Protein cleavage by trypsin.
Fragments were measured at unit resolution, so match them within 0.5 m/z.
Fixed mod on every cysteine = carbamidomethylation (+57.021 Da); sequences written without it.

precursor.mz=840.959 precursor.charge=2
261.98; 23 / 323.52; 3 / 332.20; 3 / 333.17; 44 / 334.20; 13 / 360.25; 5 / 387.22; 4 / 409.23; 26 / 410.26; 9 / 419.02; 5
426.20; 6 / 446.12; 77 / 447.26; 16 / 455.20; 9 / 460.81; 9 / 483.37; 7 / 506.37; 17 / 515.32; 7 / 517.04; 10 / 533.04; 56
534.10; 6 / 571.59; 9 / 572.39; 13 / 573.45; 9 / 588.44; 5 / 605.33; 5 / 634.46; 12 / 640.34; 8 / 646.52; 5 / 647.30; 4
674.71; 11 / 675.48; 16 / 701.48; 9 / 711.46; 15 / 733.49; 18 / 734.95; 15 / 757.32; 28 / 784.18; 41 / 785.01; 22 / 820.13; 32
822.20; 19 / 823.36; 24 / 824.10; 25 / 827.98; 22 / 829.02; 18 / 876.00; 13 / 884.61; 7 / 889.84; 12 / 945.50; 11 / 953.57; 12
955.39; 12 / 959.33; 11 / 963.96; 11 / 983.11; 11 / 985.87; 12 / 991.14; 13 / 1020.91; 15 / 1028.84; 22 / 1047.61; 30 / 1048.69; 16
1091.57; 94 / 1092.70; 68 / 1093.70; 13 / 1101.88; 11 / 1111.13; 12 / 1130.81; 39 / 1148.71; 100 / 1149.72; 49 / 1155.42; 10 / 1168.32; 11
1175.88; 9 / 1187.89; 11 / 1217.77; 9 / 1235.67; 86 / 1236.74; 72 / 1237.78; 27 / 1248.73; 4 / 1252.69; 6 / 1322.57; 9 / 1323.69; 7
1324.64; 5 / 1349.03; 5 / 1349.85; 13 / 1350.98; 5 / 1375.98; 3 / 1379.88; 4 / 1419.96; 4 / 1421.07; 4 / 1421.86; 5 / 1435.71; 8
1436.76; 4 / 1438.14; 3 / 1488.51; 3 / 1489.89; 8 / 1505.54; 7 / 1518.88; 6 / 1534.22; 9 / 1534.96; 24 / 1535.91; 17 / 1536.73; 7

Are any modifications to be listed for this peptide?
Yes, record carbamylation on the N-terminus.

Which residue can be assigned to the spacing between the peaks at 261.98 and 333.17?
The residue matching the gap of 71.19 is alanine (A), residue mass 71.04.

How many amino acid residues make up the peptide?
15 residues in total.

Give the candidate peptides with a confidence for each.
[Carbamyl]-AFAISGPFNVQFLVK
Confidence: fairly high

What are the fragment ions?
1148.71 is y10, 1091.57 is y9, 1235.67 is y11, 446.12 is b4, 1236.74 is y11 iso1, 1092.70 is y9 iso1, 533.04 is b5, 1149.72 is y10 iso1, 333.17 is b3, 784.18 is y14^2+, 1047.61 is b10, 1534.96 is b14, 261.98 is b2, 733.49 is y6, 506.37 is y4, 1535.91 is b14 iso1, 1048.69 is b10 iso1, 447.26 is b4 iso1, 572.39 is b6-18, 634.46 is y5, 1322.57 is b12, 1435.71 is b13, 515.32 is b5-18, 1323.69 is b12 iso1, 534.10 is b5 iso1, 1421.07 is y13 iso1, 1419.96 is y13, 1436.76 is b13 iso1

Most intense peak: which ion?
It is y10 at m/z 1148.71: the last 10 residues (GPFNVQFLVK), charge 1+.

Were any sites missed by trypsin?
Missed cleavages: none.

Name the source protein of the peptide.
Carbamoyl-phosphate synthase [ammonia], mitochondrial (CPS1, P31327, Homo sapiens), residues 1233 to 1247 (other genes whose proteins hold it: 1).

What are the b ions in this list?
b2, b3, b4, b5, b10, b12, b13 and b14.